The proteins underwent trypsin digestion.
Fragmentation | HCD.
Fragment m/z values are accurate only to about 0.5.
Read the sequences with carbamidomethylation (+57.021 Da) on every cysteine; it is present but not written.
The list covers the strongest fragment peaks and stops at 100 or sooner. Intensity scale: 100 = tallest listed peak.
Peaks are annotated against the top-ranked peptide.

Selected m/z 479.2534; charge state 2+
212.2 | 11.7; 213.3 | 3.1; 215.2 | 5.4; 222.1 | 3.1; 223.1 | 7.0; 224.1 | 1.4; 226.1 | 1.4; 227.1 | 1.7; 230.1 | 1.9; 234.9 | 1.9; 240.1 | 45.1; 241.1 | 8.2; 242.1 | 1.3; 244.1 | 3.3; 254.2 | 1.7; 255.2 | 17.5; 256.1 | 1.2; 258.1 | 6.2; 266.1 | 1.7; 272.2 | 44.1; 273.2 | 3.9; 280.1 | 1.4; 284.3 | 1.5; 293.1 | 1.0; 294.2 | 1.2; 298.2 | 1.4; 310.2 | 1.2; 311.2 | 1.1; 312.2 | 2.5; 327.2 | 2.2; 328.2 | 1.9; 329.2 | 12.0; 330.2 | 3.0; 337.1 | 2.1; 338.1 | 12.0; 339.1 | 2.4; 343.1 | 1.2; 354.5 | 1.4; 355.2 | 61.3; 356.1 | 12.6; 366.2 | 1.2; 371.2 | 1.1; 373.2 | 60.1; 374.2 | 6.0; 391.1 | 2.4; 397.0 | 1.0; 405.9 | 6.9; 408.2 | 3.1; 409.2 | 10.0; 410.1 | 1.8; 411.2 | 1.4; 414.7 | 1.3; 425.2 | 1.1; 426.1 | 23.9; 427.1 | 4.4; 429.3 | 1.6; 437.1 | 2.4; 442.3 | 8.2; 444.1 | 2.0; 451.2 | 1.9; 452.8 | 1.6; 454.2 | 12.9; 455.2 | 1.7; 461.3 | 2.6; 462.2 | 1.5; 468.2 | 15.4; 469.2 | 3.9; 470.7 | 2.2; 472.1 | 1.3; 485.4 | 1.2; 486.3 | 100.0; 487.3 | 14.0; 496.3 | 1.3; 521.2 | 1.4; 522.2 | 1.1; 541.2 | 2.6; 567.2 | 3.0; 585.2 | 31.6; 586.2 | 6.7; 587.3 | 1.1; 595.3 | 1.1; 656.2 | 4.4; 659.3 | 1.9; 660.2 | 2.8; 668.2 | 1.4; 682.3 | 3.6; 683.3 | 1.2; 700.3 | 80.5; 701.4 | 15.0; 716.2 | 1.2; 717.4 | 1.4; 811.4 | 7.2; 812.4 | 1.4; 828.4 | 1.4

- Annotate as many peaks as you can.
  272.2 -> y2 +PR | 373.2 -> y3 +T | 486.3 -> y4 +L | 700.3 -> y6 +DV | 258.1 -> b2 +EQ | 255.2 -> y2-17 | 468.2 -> y4-18 | 682.3 -> y6-18 | 811.4 -> y7-17 | 240.1 -> b2-18 | 454.2 -> b4-18 | 567.2 -> b5-18 | 355.2 -> b3-18 or y3-18 | 585.2 -> b5 or y5 | 374.2 -> y3 isotope | 455.2 -> b4-18 isotope | 487.3 -> y4 isotope | 683.3 -> y6-18 isotope | 701.4 -> y6 isotope | 812.4 -> y7-17 isotope

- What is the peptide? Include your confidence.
  EQDVLTPR
Estimated confidence: very strong, 99%